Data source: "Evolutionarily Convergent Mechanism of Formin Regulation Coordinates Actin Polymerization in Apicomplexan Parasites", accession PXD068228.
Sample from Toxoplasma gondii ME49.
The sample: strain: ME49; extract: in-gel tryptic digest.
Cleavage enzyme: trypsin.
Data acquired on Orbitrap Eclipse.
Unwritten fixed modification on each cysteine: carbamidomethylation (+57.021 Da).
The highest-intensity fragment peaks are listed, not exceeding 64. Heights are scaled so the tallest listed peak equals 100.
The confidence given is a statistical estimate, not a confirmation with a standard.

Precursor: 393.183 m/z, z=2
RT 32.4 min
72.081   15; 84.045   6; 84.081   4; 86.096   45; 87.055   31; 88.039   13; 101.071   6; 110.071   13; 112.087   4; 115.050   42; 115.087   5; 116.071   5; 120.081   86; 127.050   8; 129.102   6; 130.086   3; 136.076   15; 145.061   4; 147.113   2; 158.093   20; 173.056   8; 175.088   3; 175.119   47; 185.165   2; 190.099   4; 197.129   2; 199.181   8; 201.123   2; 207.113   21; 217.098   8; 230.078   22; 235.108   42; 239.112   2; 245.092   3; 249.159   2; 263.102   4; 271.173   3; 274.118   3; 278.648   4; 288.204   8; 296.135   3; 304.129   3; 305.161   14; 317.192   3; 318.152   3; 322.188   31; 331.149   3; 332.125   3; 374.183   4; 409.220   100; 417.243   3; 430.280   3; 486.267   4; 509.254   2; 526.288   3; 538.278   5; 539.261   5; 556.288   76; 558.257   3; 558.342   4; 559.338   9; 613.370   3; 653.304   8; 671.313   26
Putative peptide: GGDFSFR
Estimated probability: 99%
Molecular formula: C35H48N10O11
Theoretical neutral mass: 784.3504 Da
Intensity explained: 73%
Cleavages seen: 5 of 6
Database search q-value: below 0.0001
Source protein: Serine-threonine phosophatase 2C (PP2C) (TGME49_231850, A0A125YZ64)
Residues: 218-224
Species: Toxoplasma gondii
Precursor neutral mass: 784.351 Da
Order not shown by the fragments: none
Peaks accounted for:
87.055 → a2
88.039 → imm. D
112.087 → imm. R-NH3
115.050 → b2
120.081 → imm. F
145.061 → internal GD-CO
158.093 → y1-NH3
173.056 → internal GD
175.119 → y1
207.113 → internal FS-CO
217.098 → internal FS-H2O
230.078 → b3
235.108 → internal FS
263.102 → internal DF
278.648 → y4 2+
305.161 → y2-NH3
322.188 → y2
409.220 → y3
538.278 → y4-H2O
539.261 → y4-NH3
556.288 → y4
653.304 → y5-H2O
671.313 → y5